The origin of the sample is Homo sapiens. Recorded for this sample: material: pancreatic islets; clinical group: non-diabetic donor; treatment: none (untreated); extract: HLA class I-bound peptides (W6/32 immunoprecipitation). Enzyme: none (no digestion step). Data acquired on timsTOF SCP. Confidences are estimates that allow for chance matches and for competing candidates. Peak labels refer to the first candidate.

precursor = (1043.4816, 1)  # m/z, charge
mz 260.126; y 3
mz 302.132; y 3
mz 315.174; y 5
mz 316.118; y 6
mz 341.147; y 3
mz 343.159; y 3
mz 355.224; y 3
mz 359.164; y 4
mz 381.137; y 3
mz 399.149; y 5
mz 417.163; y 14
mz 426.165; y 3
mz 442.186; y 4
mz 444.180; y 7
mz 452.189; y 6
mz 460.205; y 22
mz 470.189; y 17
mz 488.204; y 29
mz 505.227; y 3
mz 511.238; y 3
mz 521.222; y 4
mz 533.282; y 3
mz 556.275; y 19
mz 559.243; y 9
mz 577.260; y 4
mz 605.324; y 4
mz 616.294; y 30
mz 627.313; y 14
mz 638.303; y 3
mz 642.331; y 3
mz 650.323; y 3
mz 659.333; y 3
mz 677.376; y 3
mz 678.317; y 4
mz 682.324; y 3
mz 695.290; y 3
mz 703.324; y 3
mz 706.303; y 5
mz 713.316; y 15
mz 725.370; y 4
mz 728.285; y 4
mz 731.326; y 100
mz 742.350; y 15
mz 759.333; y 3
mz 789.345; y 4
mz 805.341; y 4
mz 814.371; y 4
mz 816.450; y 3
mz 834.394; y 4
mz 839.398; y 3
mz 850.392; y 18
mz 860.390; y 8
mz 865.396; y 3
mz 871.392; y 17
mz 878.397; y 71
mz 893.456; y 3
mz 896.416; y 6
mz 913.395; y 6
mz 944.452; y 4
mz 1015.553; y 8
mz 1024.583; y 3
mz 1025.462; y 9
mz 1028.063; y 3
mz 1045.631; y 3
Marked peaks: {"556.28": "y4", "627.31": "y5", "742.35": "y6", "871.39": "y7", "302.13": "b3", "417.16": "b4", "488.20": "b5", "616.29": "b6", "731.33": "b7", "878.40": "b8", "399.15": "b4-H2O", "470.19": "b5-H2O", "713.32": "b7-H2O", "860.39": "b8-H2O", "460.21": "a5", "703.32": "a7", "850.39": "a8", "1025.46": "precursor-H2O", "316.12": "internal AED"}
What it could be:
  TAEDAKDFF - 99%
Mods: none | Chemical formula: C47H66N10O17 | Theoretical neutral mass: 1042.4607 Da | Matched intensity: 70% | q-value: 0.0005 | Source protein: Prefoldin subunit 5 (PFDN5, Q99471) | Species: Homo sapiens | Residues the ladder does not order: T1-A2